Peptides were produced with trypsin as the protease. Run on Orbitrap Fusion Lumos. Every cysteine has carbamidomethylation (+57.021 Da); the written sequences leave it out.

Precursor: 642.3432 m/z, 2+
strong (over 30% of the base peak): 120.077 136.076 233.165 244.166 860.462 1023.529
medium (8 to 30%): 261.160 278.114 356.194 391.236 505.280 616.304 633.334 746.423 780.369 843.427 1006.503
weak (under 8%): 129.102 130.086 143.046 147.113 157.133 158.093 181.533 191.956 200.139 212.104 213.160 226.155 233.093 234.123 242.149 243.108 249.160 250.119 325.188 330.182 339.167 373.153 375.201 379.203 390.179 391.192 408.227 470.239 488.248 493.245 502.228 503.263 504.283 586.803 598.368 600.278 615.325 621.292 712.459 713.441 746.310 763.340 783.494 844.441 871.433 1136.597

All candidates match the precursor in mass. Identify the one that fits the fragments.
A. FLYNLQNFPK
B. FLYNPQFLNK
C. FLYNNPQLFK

A, FLYNLQNFPK. The counts of b and y ions that match are 10 for A, 7 for B and 6 for C.

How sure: very strong
Peak labels: 147.113 y(1), 244.166 y(2), 391.236 y(3), 505.280 y(4), 633.334 y(5), 746.423 y(6), 860.462 y(7), 1023.529 y(8), 1136.597 y(9), 261.160 b(2), 129.102 y(1)-H2O, 130.086 y(1)-NH3, 226.155 y(2)-H2O, 488.248 y(4)-NH3, 616.304 y(5)-NH3, 843.427 y(7)-NH3, 1006.503 y(8)-NH3, 233.165 a(2), 242.149 int. LQ, 243.108 int. QN, 250.119 int. YN-CO, 278.114 int. YN, 356.194 int. NLQ, 390.179 int. QNF, 470.239 int. NLQN, 503.263 int. LQNF, 504.283 int. LYNL, 136.076 immonium Y